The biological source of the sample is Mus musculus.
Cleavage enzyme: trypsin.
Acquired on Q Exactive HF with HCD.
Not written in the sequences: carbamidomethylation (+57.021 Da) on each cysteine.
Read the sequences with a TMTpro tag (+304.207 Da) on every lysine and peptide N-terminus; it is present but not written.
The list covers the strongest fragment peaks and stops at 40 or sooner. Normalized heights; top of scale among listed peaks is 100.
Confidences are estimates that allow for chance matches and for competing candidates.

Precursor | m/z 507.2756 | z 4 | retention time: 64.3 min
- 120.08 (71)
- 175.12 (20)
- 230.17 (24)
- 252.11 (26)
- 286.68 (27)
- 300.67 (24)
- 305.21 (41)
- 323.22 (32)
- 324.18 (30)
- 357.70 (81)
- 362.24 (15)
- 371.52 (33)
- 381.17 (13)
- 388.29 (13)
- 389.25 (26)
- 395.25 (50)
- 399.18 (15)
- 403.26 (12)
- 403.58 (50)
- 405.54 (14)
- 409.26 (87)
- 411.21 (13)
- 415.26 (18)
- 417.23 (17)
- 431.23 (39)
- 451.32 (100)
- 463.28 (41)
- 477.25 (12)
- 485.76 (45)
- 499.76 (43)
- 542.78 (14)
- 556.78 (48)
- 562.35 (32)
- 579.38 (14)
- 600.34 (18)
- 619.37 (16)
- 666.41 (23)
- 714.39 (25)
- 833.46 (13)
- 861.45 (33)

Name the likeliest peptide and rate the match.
{"GTHNFHNFTSQK": "confident"}

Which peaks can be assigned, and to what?
451.32 = y1, 357.70 = b4^2, 120.08 = immonium F, 556.78 = b7^2, 499.76 = b6^2, 463.28 = b2, 305.21 = whole tag, 431.23 = b5^2, 371.52 = b7^3, 861.45 = b5, 562.35 = y2-17, 252.11 = internal-HN, 714.39 = b4, 300.67 = b3^2, 666.41 = y3, 600.34 = b3, 399.18 = internal-HNF, 362.24 = b1, 579.38 = y2, 833.46 = a5

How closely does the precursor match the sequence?
The m/z should be 507.2742 in theory, so the error is +2.7 ppm.

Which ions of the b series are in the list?
b1, b2, b3, b4, b5, b6 and b7.

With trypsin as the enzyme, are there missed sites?
Zero.

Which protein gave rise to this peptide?
Pseudouridylate synthase 1 homolog (Pus1, Q9WU56), residues 237 to 248.